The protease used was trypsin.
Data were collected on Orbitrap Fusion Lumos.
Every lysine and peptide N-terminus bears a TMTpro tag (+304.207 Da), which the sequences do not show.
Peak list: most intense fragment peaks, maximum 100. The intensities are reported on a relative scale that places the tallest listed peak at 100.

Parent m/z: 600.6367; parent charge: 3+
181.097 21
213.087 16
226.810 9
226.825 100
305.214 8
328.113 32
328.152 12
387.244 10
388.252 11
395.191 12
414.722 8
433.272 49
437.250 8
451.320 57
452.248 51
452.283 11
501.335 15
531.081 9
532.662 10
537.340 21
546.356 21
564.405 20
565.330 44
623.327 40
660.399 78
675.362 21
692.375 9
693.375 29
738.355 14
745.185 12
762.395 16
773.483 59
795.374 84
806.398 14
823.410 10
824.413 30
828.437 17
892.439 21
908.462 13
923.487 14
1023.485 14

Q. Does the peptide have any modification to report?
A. Yes: oxidation on M1.

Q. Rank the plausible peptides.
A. M(+15.99)LPDDIGDWYVR, 0.99

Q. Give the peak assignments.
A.
305.214 → intact tag
328.113 → PDD internal
437.250 → y3
452.248 → b1
501.335 → b2-CH4SO
537.340 → a2
565.330 → b2
623.327 → y4
738.355 → y5
795.374 → y6
828.437 → b5-CH4SO
892.439 → b5
908.462 → y7
1023.485 → y8